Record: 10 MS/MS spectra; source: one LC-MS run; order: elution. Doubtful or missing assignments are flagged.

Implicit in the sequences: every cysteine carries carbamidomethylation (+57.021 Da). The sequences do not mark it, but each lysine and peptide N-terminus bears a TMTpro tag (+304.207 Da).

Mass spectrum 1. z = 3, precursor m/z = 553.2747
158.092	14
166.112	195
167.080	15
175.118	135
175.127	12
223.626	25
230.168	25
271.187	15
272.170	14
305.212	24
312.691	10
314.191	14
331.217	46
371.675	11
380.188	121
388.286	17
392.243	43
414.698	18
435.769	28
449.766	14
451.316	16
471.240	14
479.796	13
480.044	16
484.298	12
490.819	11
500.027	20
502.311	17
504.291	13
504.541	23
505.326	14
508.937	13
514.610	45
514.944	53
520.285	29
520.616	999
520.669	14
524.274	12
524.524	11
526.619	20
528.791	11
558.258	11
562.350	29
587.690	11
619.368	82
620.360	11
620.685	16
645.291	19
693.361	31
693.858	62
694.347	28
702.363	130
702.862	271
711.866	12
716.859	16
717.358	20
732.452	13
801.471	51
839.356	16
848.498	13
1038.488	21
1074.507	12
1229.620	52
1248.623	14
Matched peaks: 520.616 is parent-98^3, 166.112 is y2^2, 175.118 is y1, 380.188 is y6^2, 619.368 is b4, 1229.620 is b10-98, 801.471 is b6-98, 331.217 is y2, 392.243 is b1, 693.361 is b11-98^2, 562.350 is b3, 223.626 is y3^2, 305.212 is whole tag, 645.291 is y5-17, 414.698 is y7-98^2, 505.326 is b2, 471.240 is y8-98^2, 314.191 is y2-17, 158.092 is y1-17, 732.452 is b5, 371.675 is y6-17^2, 558.258 is y4-17
Sequence: SLGGIS(+79.97)PSEDRR
Confidence: 99%
Chemical formula: C59[13C]7H114N19[15N]2O26P
Bonds covered: 9 of 11

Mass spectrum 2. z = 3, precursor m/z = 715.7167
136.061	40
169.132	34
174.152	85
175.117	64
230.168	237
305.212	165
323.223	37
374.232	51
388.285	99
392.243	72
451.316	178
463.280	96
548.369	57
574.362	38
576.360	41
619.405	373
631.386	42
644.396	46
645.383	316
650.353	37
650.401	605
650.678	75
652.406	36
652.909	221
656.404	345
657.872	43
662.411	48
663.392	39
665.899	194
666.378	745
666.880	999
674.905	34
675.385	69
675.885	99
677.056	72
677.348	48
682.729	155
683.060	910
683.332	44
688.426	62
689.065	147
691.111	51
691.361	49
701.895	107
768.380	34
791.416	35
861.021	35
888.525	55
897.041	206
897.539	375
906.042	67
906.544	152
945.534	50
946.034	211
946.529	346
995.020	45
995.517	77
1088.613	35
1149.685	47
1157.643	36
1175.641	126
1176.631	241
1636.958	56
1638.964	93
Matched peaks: 683.060 is parent-98^3, 619.405 is y3, 645.383 is b4-98, 652.909 is y7-98^2, 451.316 is y1, 305.212 is whole tag, 701.895 is y7^2, 463.280 is b2, 392.243 is b1, 688.426 is y4-98, 548.369 is a3, 631.386 is b7-98^2, 576.360 is b3
Sequence: SALS(+79.97)PSKS(+79.97)PAK
Confidence: 98%
Chemical formula: C70[13C]21H158N16[15N]6O31P2
Bonds covered: 6 of 10

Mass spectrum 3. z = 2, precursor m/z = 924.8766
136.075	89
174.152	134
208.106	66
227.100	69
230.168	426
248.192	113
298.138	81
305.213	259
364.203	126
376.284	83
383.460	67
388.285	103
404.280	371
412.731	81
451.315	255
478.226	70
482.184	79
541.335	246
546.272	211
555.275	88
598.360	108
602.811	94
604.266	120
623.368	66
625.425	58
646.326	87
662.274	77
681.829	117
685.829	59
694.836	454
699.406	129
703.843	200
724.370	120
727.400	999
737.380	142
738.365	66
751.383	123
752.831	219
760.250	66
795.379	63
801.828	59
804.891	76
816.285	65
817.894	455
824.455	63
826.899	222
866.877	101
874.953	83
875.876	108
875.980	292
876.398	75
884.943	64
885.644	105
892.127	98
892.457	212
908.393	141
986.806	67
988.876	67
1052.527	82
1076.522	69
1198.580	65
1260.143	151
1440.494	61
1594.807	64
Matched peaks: 727.400 is b4, 404.280 is b1, 305.213 is whole tag, 541.335 is b2, 752.831 is b11-98^2, 699.406 is a4, 604.266 is b8^2, 598.360 is b3, 555.275 is b8-98^2, 376.284 is a1, 824.455 is b5, 801.828 is b11^2
Sequence: VHGEPTS(+79.97)DLS(+79.97)DID
Confidence: 70%
Competing matches: VHGEPT(+79.97)SDLS(+79.97)DID, probability 30%

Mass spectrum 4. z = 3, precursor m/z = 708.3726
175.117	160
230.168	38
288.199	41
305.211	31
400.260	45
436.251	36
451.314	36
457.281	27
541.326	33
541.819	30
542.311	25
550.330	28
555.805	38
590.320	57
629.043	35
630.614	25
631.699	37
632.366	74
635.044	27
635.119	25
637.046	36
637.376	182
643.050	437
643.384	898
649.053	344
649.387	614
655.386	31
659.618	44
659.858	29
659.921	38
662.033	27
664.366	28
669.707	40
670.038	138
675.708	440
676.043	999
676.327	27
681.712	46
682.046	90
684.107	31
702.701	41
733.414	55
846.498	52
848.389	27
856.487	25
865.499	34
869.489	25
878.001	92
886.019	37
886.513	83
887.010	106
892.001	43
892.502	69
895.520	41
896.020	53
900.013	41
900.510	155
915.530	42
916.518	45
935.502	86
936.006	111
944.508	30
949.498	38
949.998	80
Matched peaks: 676.043 is parent-98^3+i, 675.708 is parent-98^3, 175.117 is y1, 632.366 is y6, 590.320 is b7-98^2, 733.414 is y7, 846.498 is y8, 400.260 is b4-98^2, 288.199 is y2, 555.805 is b6^2, 305.211 is whole tag, 457.281 is b5-98^2
Sequence: RRLS(+79.97)NVS(+79.97)LTGVSTIR
Confidence: 99%
Chemical formula: C77[13C]7H154N26[15N]2O31P2
Bonds covered: 6 of 14

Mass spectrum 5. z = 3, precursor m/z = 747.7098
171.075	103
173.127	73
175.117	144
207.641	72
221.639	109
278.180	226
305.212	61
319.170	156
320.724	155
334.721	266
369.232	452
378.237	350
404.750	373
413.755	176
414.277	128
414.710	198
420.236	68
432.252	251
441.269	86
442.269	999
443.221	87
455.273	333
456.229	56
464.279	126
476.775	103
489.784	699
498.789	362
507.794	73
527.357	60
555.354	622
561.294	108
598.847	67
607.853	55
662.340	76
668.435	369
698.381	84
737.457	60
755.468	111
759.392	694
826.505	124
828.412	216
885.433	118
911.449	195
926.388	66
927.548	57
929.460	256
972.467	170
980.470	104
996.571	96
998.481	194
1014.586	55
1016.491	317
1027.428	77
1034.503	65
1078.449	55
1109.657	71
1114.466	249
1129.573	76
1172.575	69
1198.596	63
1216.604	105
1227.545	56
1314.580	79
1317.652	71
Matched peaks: 442.269 is b1, 759.392 is y7, 555.354 is b2, 369.232 is b4-18^2, 404.750 is b5-18^2, 668.435 is b3, 498.789 is b7-18^2, 378.237 is b4^2, 455.273 is b6-18^2, 1016.491 is y10-98, 334.721 is b3^2, 929.460 is y9-98, 432.252 is y4, 1114.466 is y10, 278.180 is b2^2, 828.412 is y8-98, 414.710 is y8-98^2, 413.755 is b5^2, 319.170 is y3, 175.117 is y1, 414.277 is a1, 464.279 is b6^2, 826.505 is b5, 755.468 is b4, 221.639 is b1^2, 561.294 is y5, 1216.604 is y12-98, 996.571 is b7-18, 1314.580 is y12, 1027.428 is y9, 1129.573 is y11-98, 662.340 is y6, 507.794 is b7^2, 1109.657 is b8-18, 1317.652 is y13-98, 598.847 is b9-18^2, 926.388 is y8, 305.212 is whole tag, 527.357 is a2, 737.457 is b4-18, 927.548 is b6, 1227.545 is y11, 1014.586 is b7, 607.853 is b9^2
Sequence: HIISATSLSTS(+79.97)PTELGSR
Confidence: 99%
Chemical formula: C86[13C]7H159N24[15N]2O35P
Bonds covered: 16 of 17

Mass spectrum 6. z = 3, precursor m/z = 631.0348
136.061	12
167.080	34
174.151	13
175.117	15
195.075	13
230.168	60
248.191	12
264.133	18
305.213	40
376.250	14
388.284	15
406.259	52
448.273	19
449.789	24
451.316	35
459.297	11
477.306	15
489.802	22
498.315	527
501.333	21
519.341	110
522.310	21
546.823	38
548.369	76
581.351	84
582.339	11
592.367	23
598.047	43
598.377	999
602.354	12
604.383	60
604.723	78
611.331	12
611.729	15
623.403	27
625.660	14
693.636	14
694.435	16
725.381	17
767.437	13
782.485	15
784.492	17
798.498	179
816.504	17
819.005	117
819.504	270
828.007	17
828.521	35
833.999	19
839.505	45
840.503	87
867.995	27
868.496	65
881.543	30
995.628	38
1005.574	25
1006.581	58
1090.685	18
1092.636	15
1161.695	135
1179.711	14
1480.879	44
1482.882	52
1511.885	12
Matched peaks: 598.377 is parent-98^3, 498.315 is y6^2, 798.498 is b5-98, 1161.695 is y8-98, 519.341 is b2, 581.351 is y8-98^2, 548.369 is y2, 406.259 is b1, 305.213 is whole tag, 995.628 is y6, 451.316 is y1, 881.543 is y5-17, 449.789 is y5^2, 489.802 is y6-17^2, 501.333 is b2-18, 784.492 is y4-17, 694.435 is y10-98^2
Sequence: TLIPS(+79.97)PPPRPK
Confidence: 99%
Chemical formula: C72[13C]14H146N17[15N]4O23P
Bonds covered: 6 of 10

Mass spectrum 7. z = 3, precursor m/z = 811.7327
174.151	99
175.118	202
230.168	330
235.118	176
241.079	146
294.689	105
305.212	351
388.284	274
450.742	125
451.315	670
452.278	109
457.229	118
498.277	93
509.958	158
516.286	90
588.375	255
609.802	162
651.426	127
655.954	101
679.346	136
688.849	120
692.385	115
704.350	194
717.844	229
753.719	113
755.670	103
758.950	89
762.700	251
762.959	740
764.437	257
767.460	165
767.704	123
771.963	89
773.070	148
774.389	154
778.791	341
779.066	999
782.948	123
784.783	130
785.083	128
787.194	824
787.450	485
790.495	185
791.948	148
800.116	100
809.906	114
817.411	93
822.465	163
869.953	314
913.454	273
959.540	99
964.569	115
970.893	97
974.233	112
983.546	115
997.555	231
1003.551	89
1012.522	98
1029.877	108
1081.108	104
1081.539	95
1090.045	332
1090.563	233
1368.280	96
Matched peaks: 779.066 is parent-98^3, 451.315 is y1, 305.212 is whole tag, 588.375 is y2, 717.844 is b10-98^2, 822.465 is b4, 609.802 is b8^2, 774.389 is b11-98^2, 688.849 is y10-98^2, 809.906 is b12-98^2, 452.278 is b1, 294.689 is y2^2, 516.286 is y6-17^2
Sequence: FLQEHGSDS(+79.97)FLAEHK
Confidence: 80%
Competing matches: FLQEHGS(+79.97)DSFLAEHK, probability 20%

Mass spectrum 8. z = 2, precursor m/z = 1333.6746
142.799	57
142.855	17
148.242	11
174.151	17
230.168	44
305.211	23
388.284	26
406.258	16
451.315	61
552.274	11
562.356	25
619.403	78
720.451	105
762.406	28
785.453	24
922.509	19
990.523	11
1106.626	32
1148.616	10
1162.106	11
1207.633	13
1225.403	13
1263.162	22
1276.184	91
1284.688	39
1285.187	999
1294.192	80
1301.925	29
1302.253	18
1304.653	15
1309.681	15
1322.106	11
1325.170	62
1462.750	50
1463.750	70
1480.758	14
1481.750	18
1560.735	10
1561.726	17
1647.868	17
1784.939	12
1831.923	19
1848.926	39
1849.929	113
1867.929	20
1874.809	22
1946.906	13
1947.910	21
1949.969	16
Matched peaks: 720.451 is y4, 619.403 is y3, 1463.750 is b11-98+i, 1325.170 is parent-17^2, 451.315 is y1, 1462.750 is b11-98, 1848.926 is b15-98, 1284.688 is parent-98^2, 1106.626 is y8, 562.356 is b2, 785.453 is b5-98, 305.211 is whole tag, 1947.910 is b15+i, 922.509 is y6, 1561.726 is b11+i, 406.258 is b1, 1949.969 is b16-98, 1946.906 is b15, 1560.735 is b11
Sequence: TRPGS(+79.97)FQSLSDALSDTPAK
Confidence: 45%
Competing matches: TRPGSFQS(+79.97)LSDALSDTPAK, probability 30%; TRPGSFQSLS(+79.97)DALSDTPAK, probability 20%

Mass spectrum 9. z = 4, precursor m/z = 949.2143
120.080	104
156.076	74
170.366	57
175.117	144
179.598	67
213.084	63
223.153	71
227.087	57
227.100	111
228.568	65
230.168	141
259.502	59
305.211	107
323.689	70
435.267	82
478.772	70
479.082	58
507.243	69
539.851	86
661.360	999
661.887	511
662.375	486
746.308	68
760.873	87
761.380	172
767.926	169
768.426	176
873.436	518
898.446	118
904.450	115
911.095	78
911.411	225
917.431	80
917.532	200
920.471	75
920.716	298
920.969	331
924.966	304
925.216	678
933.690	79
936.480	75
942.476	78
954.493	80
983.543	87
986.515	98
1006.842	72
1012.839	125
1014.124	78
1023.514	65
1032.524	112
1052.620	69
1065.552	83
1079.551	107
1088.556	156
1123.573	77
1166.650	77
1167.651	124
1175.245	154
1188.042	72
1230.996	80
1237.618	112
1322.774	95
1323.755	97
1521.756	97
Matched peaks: 661.360 is y5, 873.436 is y7, 661.887 is b6^2, 768.426 is b8^2+i, 767.926 is b8^2, 1088.556 is b15-98^2, 175.117 is y1, 1237.618 is y10, 305.211 is whole tag, 120.080 is imm(F), 986.515 is y8, 1322.774 is b6, 760.873 is y12^2, 539.851 is b4^2, 435.267 is y3, 1123.573 is y9
Sequence: VKLEEDPDGEEGS(+79.97)SIPWNHLPDPEIFR
Confidence: 55%
Competing matches: VKLEEDPDGEEGSS(+79.97)IPWNHLPDPEIFR, probability 45%

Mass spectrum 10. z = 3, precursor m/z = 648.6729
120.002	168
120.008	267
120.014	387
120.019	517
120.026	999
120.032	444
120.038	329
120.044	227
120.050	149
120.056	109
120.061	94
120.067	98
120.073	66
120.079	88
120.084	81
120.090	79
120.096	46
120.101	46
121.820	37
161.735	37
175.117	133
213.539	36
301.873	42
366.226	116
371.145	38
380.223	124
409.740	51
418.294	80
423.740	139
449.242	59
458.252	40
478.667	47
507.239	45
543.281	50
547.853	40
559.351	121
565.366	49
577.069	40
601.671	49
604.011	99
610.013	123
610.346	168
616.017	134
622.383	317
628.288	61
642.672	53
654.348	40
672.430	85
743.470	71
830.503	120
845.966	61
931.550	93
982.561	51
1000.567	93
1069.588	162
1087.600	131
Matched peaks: 622.383 is b3, 423.740 is b5^2, 616.017 is parent-98^3, 175.117 is y1, 1087.600 is y11-98, 380.223 is b4^2, 559.351 is y5, 830.503 is y8, 931.550 is y9, 1000.567 is y10-98, 120.079 is imm(F), 672.430 is y6, 418.294 is b1, 743.470 is y7, 642.672 is parent-18^3, 565.366 is b2, 507.239 is b6^2, 458.252 is b6-98^2
Sequence: LFGHSS(+79.97)TSALSAILR
Confidence: 95%
Chemical formula: C77[13C]7H140N21[15N]2O27P
Bonds covered: 11 of 14

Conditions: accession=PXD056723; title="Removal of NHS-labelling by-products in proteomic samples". Species in the dataset: Homo sapiens and Bos taurus. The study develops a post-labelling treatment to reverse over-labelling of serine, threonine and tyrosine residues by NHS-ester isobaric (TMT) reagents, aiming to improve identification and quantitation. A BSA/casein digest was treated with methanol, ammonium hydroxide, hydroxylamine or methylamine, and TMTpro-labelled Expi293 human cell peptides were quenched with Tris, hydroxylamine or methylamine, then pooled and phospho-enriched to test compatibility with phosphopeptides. Experimental condition: strain: Expi293; material: cell line tryptic peptides; treatment: pooled quench conditions; extract: phosphopeptide enriched (Zr IMAC); pooled channels: Tris, hydroxylamine, methylamine quench. Digest: trypsin. Fragmentation by HCD; spectra measured on Orbitrap Ascend.